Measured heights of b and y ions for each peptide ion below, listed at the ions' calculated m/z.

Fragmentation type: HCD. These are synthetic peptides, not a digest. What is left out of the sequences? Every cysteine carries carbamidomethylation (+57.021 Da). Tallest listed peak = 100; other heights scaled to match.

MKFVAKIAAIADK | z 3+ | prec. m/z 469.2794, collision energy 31
147.113   41.0 "y1"
260.143   25.0 "b2"
262.140   26.0 "y2"
333.177   36.0 "y3"
351.213   3.0 "y7^2"
353.209   4.0 "b6^2"
407.211   14.0 "b3"
409.751   6.0 "b7^2"
415.261   13.0 "y8^2"
445.270   3.0 "b8^2"
446.261   27.0 "y4"
450.779   22.0 "y9^2"
480.789   3.0 "b9^2"
500.314   19.0 "y10^2"
506.280   8.0 "b4"
517.298   43.0 "y5"
572.849   8.0 "b11^2"
573.848   100.0 "y11^2"
577.317   17.0 "b5"
588.335   94.0 "y6"
637.895   45.0 "y12^2"
701.419   48.0 "y7"
705.412   12.0 "b6"
829.514   16.0 "y8"
900.551   29.0 "y9"
999.620   6.0 "y10"

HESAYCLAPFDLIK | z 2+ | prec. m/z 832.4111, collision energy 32
147.113   25.0 "y1"
260.197   20.0 "y2"
267.109   100.0 "b2"
354.141   17.0 "b3"
373.281   15.0 "y3"
425.178   17.0 "b4"
431.182   13.0 "b7^2"
466.700   5.0 "b8^2"
488.308   10.0 "y4"
515.227   2.0 "b9^2"
588.241   19.0 "b5"
732.429   69.0 "y6"
748.272   16.0 "b6"
803.466   23.0 "y7"
861.356   25.0 "b7"
916.550   13.0 "y8"
932.393   86.0 "b8"
1076.581   16.0 "y9"
1176.514   2.0 "b10"
1239.644   13.0 "y10"
1291.541   21.0 "b11"
1310.681   7.0 "y11"
1397.713   29.0 "y12"
1404.625   12.0 "b12"
1517.709   1.0 "b13"
1526.756   8.0 "y13"

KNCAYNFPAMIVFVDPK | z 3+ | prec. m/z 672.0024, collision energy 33
147.113   9.0 "y1"
244.166   100.0 "y2"
359.193   11.0 "y3"
376.163   3.0 "b6^2"
403.176   2.0 "b3"
449.697   8.0 "b7^2"
458.261   9.0 "y4"
474.213   12.0 "b4"
498.224   2.0 "b8^2"
533.742   3.0 "b9^2"
558.810   2.0 "y10^2"
605.329   26.0 "y5"
637.276   11.0 "b5"
704.398   38.0 "y6"
751.319   31.0 "b6"
817.482   19.0 "y7"
898.388   29.0 "b7"
948.522   18.0 "y8"
1019.559   12.0 "y9"
1066.477   19.0 "b9"
1116.612   15.0 "y10"
1197.518   12.0 "b10"
1310.602   1.0 "b11"

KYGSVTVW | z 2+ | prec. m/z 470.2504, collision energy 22
205.097   75.0 "y1"
304.166   9.0 "y2"
405.213   1.0 "y3"
535.287   5.0 "b5"
636.335   17.0 "b6"
735.404   100.0 "b7"

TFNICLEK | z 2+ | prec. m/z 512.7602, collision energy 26
147.113   4.0 "y1"
249.123   24.0 "b2"
276.155   3.0 "y2"
363.166   6.0 "b3"
389.239   4.0 "y3"
462.236   6.0 "y7^2"
476.250   1.0 "b4"
549.270   16.0 "y4"
662.354   17.0 "y5"
776.397   100.0 "y6"
923.466   7.0 "y7"

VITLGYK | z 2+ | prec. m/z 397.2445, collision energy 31
147.113   13.0 "y1"
213.160   15.0 "b2"
310.176   11.0 "y2"
314.207   2.0 "b3"
367.198   37.0 "y3"
480.282   15.0 "y4"
581.329   100.0 "y5"
694.413   26.0 "y6"

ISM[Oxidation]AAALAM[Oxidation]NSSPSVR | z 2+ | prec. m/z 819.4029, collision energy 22
175.119   21.0 "y1"
348.159   10.0 "b3"
361.219   4.0 "y3"
419.196   17.0 "b4"
458.272   87.0 "y4"
490.233   24.0 "b5"
545.304   29.0 "y5"
561.270   50.0 "b6"
632.336   15.0 "y6"
674.354   48.0 "b7"
719.345   19.0 "y14^2"
745.391   26.0 "b8"
746.379   29.0 "y7"
762.861   14.0 "y15^2"
892.427   13.0 "b9"
893.415   51.0 "y8"
964.452   100.0 "y9"
1006.470   4.0 "b10"
1077.536   56.0 "y10"
1093.502   19.0 "b11"
1148.573   53.0 "y11"
1180.534   39.0 "b12"
1219.610   23.0 "y12"
1290.647   14.0 "y13"
1463.687   4.0 "b15"

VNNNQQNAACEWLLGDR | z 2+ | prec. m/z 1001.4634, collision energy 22
175.119   12.2 "y1"
214.119   4.9 "b2"
290.146   9.8 "y2"
328.162   4.9 "b3"
347.167   100.0 "y3"
442.204   9.8 "b4"
460.251   56.1 "y4"
570.263   19.5 "b5"
573.336   36.6 "y5"
698.322   14.6 "b6"
759.415   24.4 "y6"
812.365   9.8 "b7"
837.886   4.9 "y14^2"
883.402   17.1 "b8"
888.457   17.1 "y7"
894.908   21.9 "y15^2"
951.929   7.3 "y16^2"
954.439   12.2 "b9"
1048.488   36.6 "y8"
1114.469   4.9 "b10"
1119.525   39.0 "y9"
1190.562   19.5 "y10"
1243.512   4.9 "b11"
1304.605   26.8 "y11"
1429.591   4.9 "b12"
1432.664   17.1 "y12"
1542.675   7.3 "b13"
1560.722   4.9 "y13"
1655.760   9.8 "b14"
1674.765   2.4 "y14"

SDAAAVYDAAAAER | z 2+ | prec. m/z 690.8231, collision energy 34
175.119   20.0 "y1"
203.066   37.0 "b2"
274.103   88.0 "b3"
304.162   4.0 "y2"
345.140   45.0 "b4"
375.199   7.0 "y3"
416.178   41.0 "b5"
446.236   11.0 "y4"
515.246   5.0 "b6"
517.273   11.0 "y5"
588.310   55.0 "y6"
703.337   34.0 "y7"
866.400   100.0 "y8"
965.469   52.0 "y9"
1036.506   40.0 "y10"
1107.543   10.0 "y11"
1178.580   2.0 "y12"